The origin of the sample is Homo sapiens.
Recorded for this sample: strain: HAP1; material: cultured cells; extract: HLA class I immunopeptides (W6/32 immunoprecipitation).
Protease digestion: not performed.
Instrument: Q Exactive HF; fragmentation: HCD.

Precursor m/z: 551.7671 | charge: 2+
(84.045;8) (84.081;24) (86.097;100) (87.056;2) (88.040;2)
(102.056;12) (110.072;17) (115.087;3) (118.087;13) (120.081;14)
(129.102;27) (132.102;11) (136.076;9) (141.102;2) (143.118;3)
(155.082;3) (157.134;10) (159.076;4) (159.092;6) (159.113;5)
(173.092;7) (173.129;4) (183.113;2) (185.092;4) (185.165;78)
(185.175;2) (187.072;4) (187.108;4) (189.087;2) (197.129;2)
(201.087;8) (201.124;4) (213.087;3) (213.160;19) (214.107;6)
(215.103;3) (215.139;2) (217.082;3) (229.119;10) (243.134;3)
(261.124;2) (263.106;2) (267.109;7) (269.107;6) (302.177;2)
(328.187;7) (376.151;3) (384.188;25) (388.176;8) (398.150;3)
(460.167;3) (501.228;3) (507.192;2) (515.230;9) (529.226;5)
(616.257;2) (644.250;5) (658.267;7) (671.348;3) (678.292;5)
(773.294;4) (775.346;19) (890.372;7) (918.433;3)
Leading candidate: LVDPYMHEV
Reliability: 99%
Modifications: none
Error: +2.9 ppm
Cleavages seen: 6 of 8
Protein match: Transcription initiation factor TFIID subunit 2 (TAF2, Q6P1X5)
Species: Homo sapiens
Observed mass: 1101.520 Da
Fragment matches: 86.097: imm(L/I), 185.165: a2, 384.188: y3, 213.160: b2, 775.346: y6, 110.072: imm(H), 118.087: y1, 102.056: imm(E), 229.119: y2-H2O, 515.230: y4, 136.076: imm(Y), 388.176: y6++, 84.045: imm(E-H2O), 267.109: internal HE, 890.372: y7, 328.187: b3, 658.267: internal PYMHE, 269.107: internal MH, 529.226: internal PYMH, 678.292: y5, 187.108: internal VD-CO, 185.092: internal DP-CO, 398.150: internal MHE, 213.087: internal DP, 376.151: internal DPY, 215.103: internal VD, 88.040: imm(D), 507.192: internal DPYM, 261.124: internal PY